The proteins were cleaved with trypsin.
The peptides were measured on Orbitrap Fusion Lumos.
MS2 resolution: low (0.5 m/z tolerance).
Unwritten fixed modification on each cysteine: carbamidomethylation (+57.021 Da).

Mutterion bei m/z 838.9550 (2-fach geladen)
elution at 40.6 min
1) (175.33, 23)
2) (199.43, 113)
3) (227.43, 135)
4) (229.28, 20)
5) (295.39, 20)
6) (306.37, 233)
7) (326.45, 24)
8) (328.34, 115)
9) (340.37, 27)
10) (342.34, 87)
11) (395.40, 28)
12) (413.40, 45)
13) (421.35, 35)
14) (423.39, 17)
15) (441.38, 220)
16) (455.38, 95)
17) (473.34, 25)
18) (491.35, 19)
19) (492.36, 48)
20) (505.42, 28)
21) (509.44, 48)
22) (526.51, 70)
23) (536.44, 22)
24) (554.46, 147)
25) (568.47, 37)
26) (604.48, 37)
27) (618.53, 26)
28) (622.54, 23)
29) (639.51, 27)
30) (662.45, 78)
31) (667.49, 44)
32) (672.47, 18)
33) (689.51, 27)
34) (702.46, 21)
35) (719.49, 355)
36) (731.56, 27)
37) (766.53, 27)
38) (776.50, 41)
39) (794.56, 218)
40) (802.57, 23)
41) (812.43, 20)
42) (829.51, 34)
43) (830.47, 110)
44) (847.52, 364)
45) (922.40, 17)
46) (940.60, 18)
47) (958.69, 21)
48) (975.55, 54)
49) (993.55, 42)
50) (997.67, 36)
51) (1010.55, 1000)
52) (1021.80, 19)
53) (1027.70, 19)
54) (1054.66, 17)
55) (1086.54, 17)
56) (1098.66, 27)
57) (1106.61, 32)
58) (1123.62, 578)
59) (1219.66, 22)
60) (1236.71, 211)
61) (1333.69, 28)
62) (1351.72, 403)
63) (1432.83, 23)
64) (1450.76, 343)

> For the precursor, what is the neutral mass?
Mass (neutral) 1675.895 Da, computed as (m/z − 1.00728) × 2.

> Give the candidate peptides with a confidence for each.
1. LIVDLLYQGGIADMR - 99%

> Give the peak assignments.
y1 +R: 175.33
y2 +M: 306.37
y3 +D: 421.35
y4 +A: 492.36
y6 +GI: 662.45
y7 +G: 719.49
y8 +Q: 847.52
y9 +Y: 1010.55
y10 +L: 1123.62
y11 +L: 1236.71
y12 +D: 1351.72
y13 +V: 1450.76
b2 +LI: 227.43
b3 +V: 326.45
b4 +D: 441.38
b5 +L: 554.46
b6 +L: 667.49
b8 +YQ: 958.69
y7-NH3: 702.46
y8-H2O: 829.51
y9-NH3: 993.55
y10-NH3: 1106.61
y11-NH3: 1219.66
y12-H2O: 1333.69
y13-H2O: 1432.83
b4-H2O: 423.39
b5-H2O: 536.44
b8-H2O: 940.60
b9-H2O: 997.67
b10-H2O: 1054.66
a2: 199.43
a4: 413.40
a5: 526.51
a6: 639.51
a7: 802.57

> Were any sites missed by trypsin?
Missed cleavages: none.

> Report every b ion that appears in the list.
b2, b3, b4, b5, b6 and b8.

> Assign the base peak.
That peak, m/z 1010.55, is y9: the last 9 residues (YQGGIADMR), charge 1+.